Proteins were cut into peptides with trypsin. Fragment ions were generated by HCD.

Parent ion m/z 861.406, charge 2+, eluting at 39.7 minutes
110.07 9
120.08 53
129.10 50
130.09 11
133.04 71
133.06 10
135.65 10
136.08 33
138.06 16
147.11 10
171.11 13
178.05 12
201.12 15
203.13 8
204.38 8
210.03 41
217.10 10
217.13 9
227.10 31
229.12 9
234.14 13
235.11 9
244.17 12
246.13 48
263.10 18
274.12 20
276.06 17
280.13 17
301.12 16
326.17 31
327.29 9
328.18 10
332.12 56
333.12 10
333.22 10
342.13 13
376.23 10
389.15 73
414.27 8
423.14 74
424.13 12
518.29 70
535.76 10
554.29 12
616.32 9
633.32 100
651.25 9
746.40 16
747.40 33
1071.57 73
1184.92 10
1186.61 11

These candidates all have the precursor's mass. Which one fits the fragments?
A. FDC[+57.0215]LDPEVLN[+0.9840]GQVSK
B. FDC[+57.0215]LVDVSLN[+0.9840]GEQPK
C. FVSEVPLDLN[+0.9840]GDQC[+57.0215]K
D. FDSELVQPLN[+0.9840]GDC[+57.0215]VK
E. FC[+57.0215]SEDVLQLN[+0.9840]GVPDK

Choice A (FDC[+57.0215]LDPEVLN[+0.9840]GQVSK). Looking at matched b and y ions, we get 11 for A, 5 for B, 1 for C, 2 for D and 1 for E.

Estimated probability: 99%
Labelled peaks:
ion	m/z
y6	633.32
b3	423.14
DC[+57.0215]L internal	389.15
y10	1071.57
Imm-C(cam)	133.04
y5	518.29
Imm-F	120.08
y1-H2O	129.10
LDP internal	326.17
b2	263.10
y7	746.40
N[+0.9840]GQ internal	301.12
y2	234.14
DPE internal	342.13
PEVLN[+0.9840] internal	554.29
y11	1186.61
y1-NH3	130.09
y1	147.11
VLN[+0.9840] internal	328.18
y3	333.22
b5	651.25
a2	235.11